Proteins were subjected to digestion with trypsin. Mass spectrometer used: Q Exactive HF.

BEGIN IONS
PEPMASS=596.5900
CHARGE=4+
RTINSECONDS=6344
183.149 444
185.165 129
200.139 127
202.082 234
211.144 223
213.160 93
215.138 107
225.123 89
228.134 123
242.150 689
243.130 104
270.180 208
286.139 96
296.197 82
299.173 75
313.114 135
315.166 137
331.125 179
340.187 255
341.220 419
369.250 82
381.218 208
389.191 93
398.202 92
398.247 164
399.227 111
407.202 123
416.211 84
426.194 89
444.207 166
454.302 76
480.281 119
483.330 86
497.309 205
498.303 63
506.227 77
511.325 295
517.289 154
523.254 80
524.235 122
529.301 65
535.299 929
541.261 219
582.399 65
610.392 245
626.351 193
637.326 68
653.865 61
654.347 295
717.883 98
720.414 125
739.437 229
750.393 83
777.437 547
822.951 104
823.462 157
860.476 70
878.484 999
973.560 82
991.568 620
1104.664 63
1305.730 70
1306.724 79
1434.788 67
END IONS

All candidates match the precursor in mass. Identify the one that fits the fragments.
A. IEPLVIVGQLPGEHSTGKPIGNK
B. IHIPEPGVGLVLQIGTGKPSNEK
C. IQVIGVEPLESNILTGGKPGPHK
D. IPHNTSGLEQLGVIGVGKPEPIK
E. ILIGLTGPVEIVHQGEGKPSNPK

Best fit: C
Matching b and y ions: 4 for A, 0 for B, 18 for C, 1 for D and 0 for E.

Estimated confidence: confident, 99%
Fragment matches: y3 (381.218), y5 (535.299), y7 (720.414), y8 (777.437), y9 (878.484), y10 (991.568), y11 (1104.664), y13 (1305.730), y14 (1434.788), y14++ (717.883), y16++ (822.951), b2 (242.150), b3 (341.220), b4 (454.302), b5 (511.325), b6 (610.392), b7 (739.437), b19++ (973.560), y9-H2O (860.476), b2-NH3 (225.123), a5 (483.330), a6 (582.399), int PL-CO (183.149), int VI-CO (185.165), int QV-CO (200.139), int SN (202.082), int PL (211.144), int VI (213.160), int LT (215.138), int QV (228.134), int VIG (270.180), int GVE (286.139), int ESN-H2O (313.114), int SNI (315.166), int ESN (331.125), int EPL (340.187), int VIGV (369.250), int PGPH (389.191), int LESN (444.207), int PLESN (541.261), int PLESNI (654.347), y13 iso1 (1306.724)